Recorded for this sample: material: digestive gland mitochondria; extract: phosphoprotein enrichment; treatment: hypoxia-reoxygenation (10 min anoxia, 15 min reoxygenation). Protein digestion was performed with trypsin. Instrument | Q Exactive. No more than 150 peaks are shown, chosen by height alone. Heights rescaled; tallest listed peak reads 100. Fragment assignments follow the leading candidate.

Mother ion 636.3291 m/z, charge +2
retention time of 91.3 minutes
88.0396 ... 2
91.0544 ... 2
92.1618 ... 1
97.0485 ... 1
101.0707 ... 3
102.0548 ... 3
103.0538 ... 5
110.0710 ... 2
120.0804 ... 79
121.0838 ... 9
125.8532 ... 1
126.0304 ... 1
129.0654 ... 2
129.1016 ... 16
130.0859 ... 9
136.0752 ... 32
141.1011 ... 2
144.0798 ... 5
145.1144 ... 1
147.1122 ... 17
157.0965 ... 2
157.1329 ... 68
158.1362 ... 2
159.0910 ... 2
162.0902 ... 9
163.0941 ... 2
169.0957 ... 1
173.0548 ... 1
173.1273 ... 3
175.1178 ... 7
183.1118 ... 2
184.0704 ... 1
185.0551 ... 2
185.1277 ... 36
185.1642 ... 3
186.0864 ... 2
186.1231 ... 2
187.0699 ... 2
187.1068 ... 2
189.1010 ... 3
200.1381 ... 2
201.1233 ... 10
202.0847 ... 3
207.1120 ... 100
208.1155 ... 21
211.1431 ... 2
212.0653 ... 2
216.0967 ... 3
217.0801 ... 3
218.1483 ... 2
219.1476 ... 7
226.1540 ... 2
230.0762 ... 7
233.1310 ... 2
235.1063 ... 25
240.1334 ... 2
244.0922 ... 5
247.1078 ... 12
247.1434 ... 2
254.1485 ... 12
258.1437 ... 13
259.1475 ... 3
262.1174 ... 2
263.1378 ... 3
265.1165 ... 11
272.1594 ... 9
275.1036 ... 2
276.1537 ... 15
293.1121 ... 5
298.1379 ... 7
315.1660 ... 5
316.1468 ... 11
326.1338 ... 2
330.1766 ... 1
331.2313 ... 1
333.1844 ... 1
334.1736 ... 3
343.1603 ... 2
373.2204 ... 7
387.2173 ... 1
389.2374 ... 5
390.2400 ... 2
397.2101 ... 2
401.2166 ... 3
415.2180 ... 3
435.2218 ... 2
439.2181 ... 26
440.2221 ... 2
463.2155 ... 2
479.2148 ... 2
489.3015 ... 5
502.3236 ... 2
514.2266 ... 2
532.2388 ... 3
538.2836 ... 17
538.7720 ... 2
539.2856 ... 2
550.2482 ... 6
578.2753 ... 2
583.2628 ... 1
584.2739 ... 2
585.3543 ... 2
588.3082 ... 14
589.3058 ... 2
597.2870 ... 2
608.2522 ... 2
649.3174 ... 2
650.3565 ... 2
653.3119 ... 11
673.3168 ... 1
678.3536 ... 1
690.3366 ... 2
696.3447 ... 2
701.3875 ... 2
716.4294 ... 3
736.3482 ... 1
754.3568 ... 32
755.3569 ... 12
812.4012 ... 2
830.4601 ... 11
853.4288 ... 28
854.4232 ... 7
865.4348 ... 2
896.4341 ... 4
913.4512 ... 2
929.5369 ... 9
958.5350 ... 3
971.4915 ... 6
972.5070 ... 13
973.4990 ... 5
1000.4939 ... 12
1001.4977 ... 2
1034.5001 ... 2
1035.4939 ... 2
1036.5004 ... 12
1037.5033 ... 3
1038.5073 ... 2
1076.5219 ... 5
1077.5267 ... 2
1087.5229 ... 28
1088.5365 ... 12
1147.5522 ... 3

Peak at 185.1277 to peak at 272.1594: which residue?
They sit 87.0317 apart, and that matches serine (S) (residue mass 87.0320).

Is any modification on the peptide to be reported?
No reportable modification.

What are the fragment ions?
[(88.0396, "Imm-D"), (102.0548, "Imm-E"), (120.0804, "Imm-F"), (121.0838, "Imm-F isotope"), (129.1016, "y1-H2O"), (130.0859, "y1-NH3"), (136.0752, "Imm-Y"), (147.1122, "y1"), (157.1329, "a2"), (158.1362, "a2 isotope"), (173.1273, "internal-LS-CO"), (183.1118, "internal-LS-H2O"), (185.1277, "b2"), (201.1233, "internal-LS"), (207.1120, "internal-SF-CO"), (208.1155, "internal-SF-CO isotope"), (217.0801, "internal-TD"), (219.1476, "internal-FV-CO"), (235.1063, "internal-SF"), (247.1434, "internal-FV"), (254.1485, "b3-H2O"), (258.1437, "y2-H2O"), (259.1475, "y2-H2O isotope"), (263.1378, "internal-VY"), (265.1165, "internal-YE-CO"), (272.1594, "b3"), (275.1036, "internal-YE-H2O"), (276.1537, "y2"), (293.1121, "internal-YE"), (298.1379, "internal-VTD-H2O"), (316.1468, "internal-VTD"), (334.1736, "internal-SFV"), (401.2166, "b4-H2O"), (415.2180, "internal-VTDV"), (435.2218, "internal-SFVT"), (439.2181, "y3"), (440.2221, "y3 isotope"), (463.2155, "internal-FVTD"), (479.2148, "internal-TDVY"), (538.2836, "y4"), (539.2856, "y4 isotope"), (653.3119, "y5"), (736.3482, "y6-H2O"), (754.3568, "y6"), (755.3569, "y6 isotope"), (853.4288, "y7"), (1000.4939, "y8"), (1001.4977, "y8 isotope"), (1087.5229, "y9")]

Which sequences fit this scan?
ALSFVTDVYEK
Confidence in the match: almost certain
Alternative assignments: n/a